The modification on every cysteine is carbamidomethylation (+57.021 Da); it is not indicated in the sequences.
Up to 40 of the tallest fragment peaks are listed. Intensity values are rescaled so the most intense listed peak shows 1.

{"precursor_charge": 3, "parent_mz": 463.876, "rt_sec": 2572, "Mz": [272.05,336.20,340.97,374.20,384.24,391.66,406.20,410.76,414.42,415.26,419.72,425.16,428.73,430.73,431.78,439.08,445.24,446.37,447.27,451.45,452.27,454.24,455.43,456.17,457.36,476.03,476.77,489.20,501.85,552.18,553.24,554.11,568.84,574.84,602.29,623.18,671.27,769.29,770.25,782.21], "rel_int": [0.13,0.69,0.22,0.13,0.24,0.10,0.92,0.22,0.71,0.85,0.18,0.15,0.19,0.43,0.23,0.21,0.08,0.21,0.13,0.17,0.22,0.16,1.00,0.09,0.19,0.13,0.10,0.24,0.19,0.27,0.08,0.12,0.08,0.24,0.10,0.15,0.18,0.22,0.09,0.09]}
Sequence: RDSTYSQLS(ph)PR
Match confidence: 95%
Elemental formula: C54H89N18O23P
Monoisotopic mass: 1388.6086 Da
Bonds covered: 3 of 10
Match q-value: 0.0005
Protein match: Protein phosphatase 1 regulatory subunit 29 (Elfn2, Q68FM6)
Protein positions: 742-752
Taxon: Mus musculus
Neutral mass: 1388.606 Da
Explained peaks:
* 272.05 = b2 or y2
* 384.24 = y6^2
* 419.72 = b7^2
* 439.08 = y3
* 454.24 = y4-H3PO4
* 552.18 = y4
* 553.24 = y4 iso1
* 623.18 = b5

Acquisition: Sample source (organism): Mus musculus. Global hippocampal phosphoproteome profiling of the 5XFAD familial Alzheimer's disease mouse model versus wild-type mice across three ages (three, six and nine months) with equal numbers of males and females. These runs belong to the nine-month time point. Experimental condition: material: hippocampus; time: 9 months of age; extract: TiO2-enriched phosphopeptides. The proteins were cleaved with trypsin. Instrument: LTQ Orbitrap Elite; fragmentation: CID. The fragment scans are low resolution (about ±0.5 m/z).